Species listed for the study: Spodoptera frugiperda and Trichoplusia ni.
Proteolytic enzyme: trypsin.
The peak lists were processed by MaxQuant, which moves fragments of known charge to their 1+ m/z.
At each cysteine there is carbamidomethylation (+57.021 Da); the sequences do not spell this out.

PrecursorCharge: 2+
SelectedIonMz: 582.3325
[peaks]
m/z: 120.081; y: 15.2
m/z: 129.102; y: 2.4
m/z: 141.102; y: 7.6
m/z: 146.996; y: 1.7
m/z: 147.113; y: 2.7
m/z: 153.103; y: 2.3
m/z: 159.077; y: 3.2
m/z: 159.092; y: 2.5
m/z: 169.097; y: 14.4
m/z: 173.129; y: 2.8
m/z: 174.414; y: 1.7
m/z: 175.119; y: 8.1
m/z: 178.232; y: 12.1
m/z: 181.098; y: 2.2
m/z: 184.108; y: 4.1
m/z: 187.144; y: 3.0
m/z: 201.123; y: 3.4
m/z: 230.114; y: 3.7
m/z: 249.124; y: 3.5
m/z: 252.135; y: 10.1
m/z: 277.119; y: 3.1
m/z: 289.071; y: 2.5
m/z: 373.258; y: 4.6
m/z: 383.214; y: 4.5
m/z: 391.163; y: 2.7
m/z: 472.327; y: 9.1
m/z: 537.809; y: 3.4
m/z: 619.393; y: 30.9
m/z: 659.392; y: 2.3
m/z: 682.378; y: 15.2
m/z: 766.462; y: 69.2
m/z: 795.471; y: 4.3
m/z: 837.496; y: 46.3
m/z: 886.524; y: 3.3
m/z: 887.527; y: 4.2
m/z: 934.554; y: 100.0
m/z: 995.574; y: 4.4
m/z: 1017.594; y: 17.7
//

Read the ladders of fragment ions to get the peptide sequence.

Neutral precursor mass: 1162.650 Da, from m/z 582.3325 at charge 2+.

y series (read from the C-terminus; start 19.018, water plus a proton):
y1 175.119: +156.101 = R
y3 373.258: +198.139 = possibly V + V
y4 472.327: +99.069 = V
y5 619.393: +147.066 = F
y6 766.462: +147.069 = F
y7 837.496: +71.034 = A
y8 934.554: +97.058 = P
Subtracting the last y ion from MH+: 229.10 = a gap that fits Q + T (order open)

These steps get as far as <229.10>PAFFV<198.139>R, leaving the gaps open.

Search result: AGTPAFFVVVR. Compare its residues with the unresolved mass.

AGT accounts for the 229.10 gap (calc. 229.106).
VV accounts for the 198.139 gap (calc. 198.137).
Calculated mass 1162.650 Da; observed 1162.650 Da.

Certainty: secure
Annotated peaks: Imm-F 120.081, internal PA-CO 141.102, internal GT 159.077, internal PA 169.097, y1 175.119, b3 230.114, y3 373.258, y4 472.327, y10-H2O++ 537.809, y5 619.393, y6 766.462, y7 837.496, y8 934.554, y9-H2O 1017.594